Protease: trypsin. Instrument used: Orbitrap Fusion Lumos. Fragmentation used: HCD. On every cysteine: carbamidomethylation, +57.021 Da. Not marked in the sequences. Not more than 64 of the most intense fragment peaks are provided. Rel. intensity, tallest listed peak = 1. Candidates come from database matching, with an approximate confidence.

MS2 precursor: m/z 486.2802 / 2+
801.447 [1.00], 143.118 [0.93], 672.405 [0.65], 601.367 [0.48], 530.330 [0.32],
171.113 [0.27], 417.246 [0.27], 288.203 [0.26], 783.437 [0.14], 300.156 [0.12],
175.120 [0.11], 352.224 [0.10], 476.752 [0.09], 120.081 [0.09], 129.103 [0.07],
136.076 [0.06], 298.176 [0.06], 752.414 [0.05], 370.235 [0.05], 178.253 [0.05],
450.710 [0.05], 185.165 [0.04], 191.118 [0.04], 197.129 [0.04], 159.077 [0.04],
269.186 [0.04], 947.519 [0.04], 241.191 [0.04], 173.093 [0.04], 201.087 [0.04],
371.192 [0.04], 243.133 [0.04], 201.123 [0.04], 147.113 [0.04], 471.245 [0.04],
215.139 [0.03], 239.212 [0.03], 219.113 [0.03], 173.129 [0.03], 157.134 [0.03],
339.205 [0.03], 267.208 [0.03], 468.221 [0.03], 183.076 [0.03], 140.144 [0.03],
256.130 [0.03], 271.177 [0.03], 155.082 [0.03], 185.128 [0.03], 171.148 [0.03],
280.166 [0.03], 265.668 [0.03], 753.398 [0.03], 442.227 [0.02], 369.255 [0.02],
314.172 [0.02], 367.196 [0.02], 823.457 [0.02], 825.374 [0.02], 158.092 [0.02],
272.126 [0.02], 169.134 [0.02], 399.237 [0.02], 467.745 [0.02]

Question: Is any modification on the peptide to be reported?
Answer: None to report.

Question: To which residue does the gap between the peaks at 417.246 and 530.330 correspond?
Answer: The peaks are 113.084 apart, matching leucine or isoleucine (L/I) with residue mass 113.084.

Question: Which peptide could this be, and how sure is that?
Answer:
1. GIEAALELR	firm, 99%

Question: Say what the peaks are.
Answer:
y1 175.12
y2 288.20
y3 417.25
y4 530.33
y4^2+ 265.67
y5 601.37
y6 672.41
y7 801.45
b2 171.11
b3 300.16
b4 371.19
b5 442.23
y1-NH3 158.09
y2-NH3 271.18
y3-H2O 399.24
y7-H2O 783.44
a2 143.12
int. AL-CO 157.13
int. EA-CO 173.09
int. EA-H2O 183.08
int. AL 185.13
int. EA 201.09
int. IE-CO 215.14
int. IE 243.13
int. EAA 272.13
int. IEA 314.17

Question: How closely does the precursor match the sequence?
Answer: With a calculated m/z of 486.2796, the error comes to +1.1 ppm.

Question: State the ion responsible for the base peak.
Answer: That peak, m/z 801.447, is y7: the last 7 residues (EAALELR), charge 1+.